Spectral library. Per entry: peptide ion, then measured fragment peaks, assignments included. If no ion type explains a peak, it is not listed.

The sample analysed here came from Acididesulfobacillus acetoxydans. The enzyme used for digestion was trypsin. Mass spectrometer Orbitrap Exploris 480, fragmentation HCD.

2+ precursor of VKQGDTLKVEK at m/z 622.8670
BEGIN PEAKS
129.1030,999 (y1-H2O)
1017.5611,322 (y9)
614.3503,273 (precursor-NH3 2+)
573.3326,244 (y10 2+)
889.4996,210 (y8)
1000.5373,192 (y9-NH3)
228.1708,185 (b2)
147.1135,106 (y1)
999.5479,102 (y9-H2O)
500.2791,100 (y9-H2O 2+)
356.2270,71 (b3)
130.0864,59 (y1-NH3)
276.1560,54 (y2)
717.4468,52 (y6)
509.2788,51 (y9 2+)
528.2788,43 (b5)
375.2229,41 (y3)
END PEAKS
Match probability: 0.99

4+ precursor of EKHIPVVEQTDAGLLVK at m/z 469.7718
BEGIN PEAKS
529.3741,999 (y5)
600.4098,834 (y6)
359.2685,608 (y3)
129.1030,595 (y1-H2O)
715.4403,580 (y7)
147.1136,578 (y1)
101.0716,482 (immonium Q)
246.1820,450 (y2)
508.2902,421 (b4)
169.1343,379 (internal-PV-CO)
197.1297,315 (internal-PV)
466.7664,303 (b8 2+)
130.0870,292 (y1-NH3)
490.2795,282 (b4-H2O)
129.0669,280 (internal-AG)
704.4048,270 (b6)
395.2057,258 (b3)
284.1999,257 (internal-GLL)
377.1939,235 (b3-H2O)
530.7974,233 (b9 2+)
102.0557,229 (a1)
402.2439,226 (b7 2+)
472.3521,224 (y4)
457.7645,217 (b8-H2O 2+)
242.1520,211 (internal-AGL)
143.1188,194 (internal-GL-CO)
343.7049,190 (b6-H2O 2+)
638.8356,185 (b11 2+)
217.0825,183 (internal-TD)
110.0721,181 (immonium H)
803.4887,167 (b7)
686.3936,167 (b6-H2O)
393.2387,152 (b7-H2O 2+)
425.2419,148 (internal-PVVE)
357.1786,140 (internal-VEQ)
785.4786,137 (b7-H2O)
199.0739,122 (internal-TD-H2O)
251.1538,120 (internal-HI)
171.1143,120 (internal-GL)
END PEAKS
Match probability: 0.99